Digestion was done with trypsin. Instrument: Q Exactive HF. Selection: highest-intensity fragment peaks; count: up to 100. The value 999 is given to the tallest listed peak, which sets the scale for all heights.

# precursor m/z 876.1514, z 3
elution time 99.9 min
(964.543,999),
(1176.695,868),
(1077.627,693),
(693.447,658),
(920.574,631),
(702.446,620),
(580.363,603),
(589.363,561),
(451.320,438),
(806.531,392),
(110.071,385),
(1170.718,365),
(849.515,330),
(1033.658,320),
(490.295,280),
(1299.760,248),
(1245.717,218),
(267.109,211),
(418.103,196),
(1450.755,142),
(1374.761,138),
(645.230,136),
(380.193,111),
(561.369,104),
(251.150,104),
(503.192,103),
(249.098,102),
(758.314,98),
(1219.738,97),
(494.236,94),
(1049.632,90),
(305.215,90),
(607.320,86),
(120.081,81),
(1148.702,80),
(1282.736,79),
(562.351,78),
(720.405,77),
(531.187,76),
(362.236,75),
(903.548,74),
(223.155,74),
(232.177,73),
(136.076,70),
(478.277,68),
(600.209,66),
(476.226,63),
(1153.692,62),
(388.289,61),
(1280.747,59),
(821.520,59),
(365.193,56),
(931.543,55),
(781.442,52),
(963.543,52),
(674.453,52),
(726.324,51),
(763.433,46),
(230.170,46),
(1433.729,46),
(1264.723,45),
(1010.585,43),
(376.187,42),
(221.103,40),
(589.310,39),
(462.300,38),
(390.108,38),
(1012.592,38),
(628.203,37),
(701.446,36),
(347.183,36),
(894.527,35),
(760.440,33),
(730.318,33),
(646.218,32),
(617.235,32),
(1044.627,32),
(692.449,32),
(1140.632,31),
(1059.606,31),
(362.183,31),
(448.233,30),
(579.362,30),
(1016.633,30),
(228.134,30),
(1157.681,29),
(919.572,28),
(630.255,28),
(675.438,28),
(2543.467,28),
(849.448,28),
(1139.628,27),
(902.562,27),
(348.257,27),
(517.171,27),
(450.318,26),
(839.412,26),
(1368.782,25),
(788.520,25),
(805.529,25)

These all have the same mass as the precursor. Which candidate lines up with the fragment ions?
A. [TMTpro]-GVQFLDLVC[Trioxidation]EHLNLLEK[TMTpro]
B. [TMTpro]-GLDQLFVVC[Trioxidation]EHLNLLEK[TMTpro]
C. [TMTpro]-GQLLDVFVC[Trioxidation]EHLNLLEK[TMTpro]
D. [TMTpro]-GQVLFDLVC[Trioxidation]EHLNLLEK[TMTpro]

Candidate D, [TMTpro]-GQVLFDLVC[Trioxidation]EHLNLLEK[TMTpro].

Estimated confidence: 90%
Fragment assignments:
ion	m/z
Imm-H	110.071
Imm-F	120.081
int HL-28	223.155
int QV	228.134
int EH-18	249.098
int HL	251.150
int EH	267.109
intact tag	305.215
int EHL-18	362.183
b1	362.236
int HLN	365.193
int LFD	376.187
int EHL	380.193
int C[Trioxidation]EH	418.103
y1	451.320
a2	462.300
int HLNL	478.277
b2	490.295
int EHLN	494.236
int VC[Trioxidation]EH	517.171
int C[Trioxidation]EHL	531.187
a3	561.369
y2-18	562.351
y2	580.363
b3	589.363
a4	674.453
y3-18	675.438
y3	693.447
b4	702.446
y4-18	788.520
y4	806.531
a5	821.520
b5	849.515
y5-18	902.562
y5-17	903.548
y5	920.574
b6	964.543
y6-17	1016.633
y6	1033.658
a7	1049.632
b7	1077.627
a8	1148.702
y7-17	1153.692
y7	1170.718
b8	1176.695
y8-17	1282.736
y8	1299.760
y9-17	1433.729
y9	1450.755